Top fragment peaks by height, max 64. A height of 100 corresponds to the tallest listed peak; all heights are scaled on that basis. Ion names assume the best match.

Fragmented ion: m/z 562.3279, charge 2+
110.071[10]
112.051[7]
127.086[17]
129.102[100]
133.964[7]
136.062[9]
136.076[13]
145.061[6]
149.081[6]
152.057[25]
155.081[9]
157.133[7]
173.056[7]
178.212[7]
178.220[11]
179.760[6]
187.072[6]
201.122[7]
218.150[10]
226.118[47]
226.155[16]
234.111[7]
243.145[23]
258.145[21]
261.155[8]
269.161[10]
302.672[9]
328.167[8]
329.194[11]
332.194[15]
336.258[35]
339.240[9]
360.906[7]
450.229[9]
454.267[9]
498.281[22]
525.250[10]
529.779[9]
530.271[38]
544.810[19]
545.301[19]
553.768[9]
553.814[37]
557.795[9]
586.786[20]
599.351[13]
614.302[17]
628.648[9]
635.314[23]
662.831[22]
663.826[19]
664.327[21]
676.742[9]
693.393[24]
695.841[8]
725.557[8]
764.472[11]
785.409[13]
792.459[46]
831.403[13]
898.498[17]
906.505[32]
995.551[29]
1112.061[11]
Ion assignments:
* 218.150 = y2+
* 332.194 = y3+
* 599.351 = y6+
* 785.409 = y8+
* 898.498 = y9+
* 995.551 = y10+
* 498.281 = y10++
* 226.155 = b2+
* 339.240 = b3+
* 454.267 = b4+
* 693.393 = b7+
* 792.459 = b8+
* 906.505 = b9+
* 201.122 = y2-NH3+
* 302.672 = b6-H2O++
* 553.814 = precursor-NH3++
Potential peptides: {"KPLDAPAVNKA": "very high, 99%"}
Monoisotopic mass: 1122.6397 Da
Precursor error: +1.4 ppm
Explained intensity: 29%
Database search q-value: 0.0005
Observed mass: 1122.641 Da

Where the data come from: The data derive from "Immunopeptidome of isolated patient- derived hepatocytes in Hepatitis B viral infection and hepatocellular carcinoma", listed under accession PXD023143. Organism of origin: Homo sapiens. Recorded for this sample: extract: HLA-I bound peptides (immunoprecipitation). No protease was used to prepare these peptides. Fragmentation: HCD; instrument: Orbitrap Fusion Lumos.